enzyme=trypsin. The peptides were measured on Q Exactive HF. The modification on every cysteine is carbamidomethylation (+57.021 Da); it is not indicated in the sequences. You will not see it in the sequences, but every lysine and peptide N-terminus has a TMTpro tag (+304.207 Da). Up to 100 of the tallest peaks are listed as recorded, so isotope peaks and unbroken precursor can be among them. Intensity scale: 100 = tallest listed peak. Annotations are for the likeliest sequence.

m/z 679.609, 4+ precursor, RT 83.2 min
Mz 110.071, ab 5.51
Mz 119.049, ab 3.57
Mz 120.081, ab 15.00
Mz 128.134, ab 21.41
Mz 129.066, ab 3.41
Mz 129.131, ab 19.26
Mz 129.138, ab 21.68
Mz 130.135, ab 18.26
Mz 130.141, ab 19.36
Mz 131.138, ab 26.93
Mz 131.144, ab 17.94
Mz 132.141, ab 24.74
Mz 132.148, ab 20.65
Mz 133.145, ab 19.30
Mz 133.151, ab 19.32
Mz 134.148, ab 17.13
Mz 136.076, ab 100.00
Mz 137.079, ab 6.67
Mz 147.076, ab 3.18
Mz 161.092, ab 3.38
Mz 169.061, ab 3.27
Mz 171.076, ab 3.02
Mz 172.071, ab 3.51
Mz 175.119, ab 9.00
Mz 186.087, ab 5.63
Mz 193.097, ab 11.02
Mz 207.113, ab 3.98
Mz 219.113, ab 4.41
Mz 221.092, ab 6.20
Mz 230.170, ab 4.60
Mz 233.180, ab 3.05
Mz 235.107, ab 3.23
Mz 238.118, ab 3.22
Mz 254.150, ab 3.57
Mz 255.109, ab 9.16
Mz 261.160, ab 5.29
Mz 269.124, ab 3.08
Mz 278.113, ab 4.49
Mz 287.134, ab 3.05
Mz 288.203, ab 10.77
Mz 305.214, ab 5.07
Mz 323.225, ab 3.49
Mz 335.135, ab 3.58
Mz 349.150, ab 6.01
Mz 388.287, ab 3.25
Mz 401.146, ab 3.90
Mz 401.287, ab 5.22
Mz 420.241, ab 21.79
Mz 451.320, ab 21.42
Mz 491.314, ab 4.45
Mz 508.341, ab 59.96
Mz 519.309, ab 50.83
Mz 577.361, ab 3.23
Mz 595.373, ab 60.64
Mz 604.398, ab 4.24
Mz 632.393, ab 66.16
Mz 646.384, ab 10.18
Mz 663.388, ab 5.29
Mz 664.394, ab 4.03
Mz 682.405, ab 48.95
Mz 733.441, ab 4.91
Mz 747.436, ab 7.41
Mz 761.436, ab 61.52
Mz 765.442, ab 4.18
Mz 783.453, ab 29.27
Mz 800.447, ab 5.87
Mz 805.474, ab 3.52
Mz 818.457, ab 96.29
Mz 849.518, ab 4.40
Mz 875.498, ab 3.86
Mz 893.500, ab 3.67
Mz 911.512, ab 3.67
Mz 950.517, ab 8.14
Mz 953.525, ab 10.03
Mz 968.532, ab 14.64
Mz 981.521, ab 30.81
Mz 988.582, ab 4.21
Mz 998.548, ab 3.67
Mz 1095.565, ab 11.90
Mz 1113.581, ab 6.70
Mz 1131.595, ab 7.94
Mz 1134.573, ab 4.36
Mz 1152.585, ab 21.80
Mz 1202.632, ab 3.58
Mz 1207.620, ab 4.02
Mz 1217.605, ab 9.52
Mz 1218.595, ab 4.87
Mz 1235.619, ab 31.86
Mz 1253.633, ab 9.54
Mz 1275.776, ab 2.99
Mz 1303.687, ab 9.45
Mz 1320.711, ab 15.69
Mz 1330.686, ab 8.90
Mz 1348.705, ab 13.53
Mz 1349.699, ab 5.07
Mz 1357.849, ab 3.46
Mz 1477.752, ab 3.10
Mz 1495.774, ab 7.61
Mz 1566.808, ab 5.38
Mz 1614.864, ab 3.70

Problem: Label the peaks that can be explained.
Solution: 451.320 -> y1; 508.341 -> y2; 595.373 -> y3; 682.405 -> y4; 783.453 -> y5; 911.512 -> y6; 968.532 -> y7; 1131.595 -> y8; 1202.632 -> y9; 420.241 -> b1; 519.309 -> b2; 632.393 -> b3; 761.436 -> b4; 818.457 -> b5; 981.521 -> b6; 1095.565 -> b7; 1152.585 -> b8; 1253.633 -> b9; 577.361 -> y3-H2O; 664.394 -> y4-H2O; 765.442 -> y5-H2O; 893.500 -> y6-H2O; 950.517 -> y7-H2O; 1113.581 -> y8-H2O; 800.447 -> b5-H2O; 1134.573 -> b8-H2O; 1235.619 -> b9-H2O; 1348.705 -> b10-H2O; 1495.774 -> b11-H2O; 1566.808 -> b12-H2O; 491.314 -> a2; 604.398 -> a3; 733.441 -> a4; 953.525 -> a6; 172.071 -> internal NG; 186.087 -> internal GQ; 193.097 -> internal GY-CO; 207.113 -> internal AY-CO; 219.113 -> internal FA; 221.092 -> internal GY; 235.107 -> internal AY; 261.160 -> internal IF; 269.124 -> internal GQT-H2O; 278.113 -> internal YN; 287.134 -> internal GQT; 335.135 -> internal GYN; 349.150 -> internal YGQ; 120.081 -> imm. F; 136.076 -> imm. Y; 305.214 -> whole tag; 128.134 -> tag reporter; 129.131 -> tag reporter; 129.138 -> tag reporter; 130.135 -> tag reporter; 130.141 -> tag reporter; 131.138 -> tag reporter; 131.144 -> tag reporter; 132.141 -> tag reporter; 132.148 -> tag reporter; 133.145 -> tag reporter; 133.151 -> tag reporter; 134.148 -> tag reporter; 137.079 -> imm. Y+i; 1349.699 -> b10-H2O+i

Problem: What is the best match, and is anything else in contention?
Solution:
1. DVLEGYNGTIFAYGQTSSGK (very high)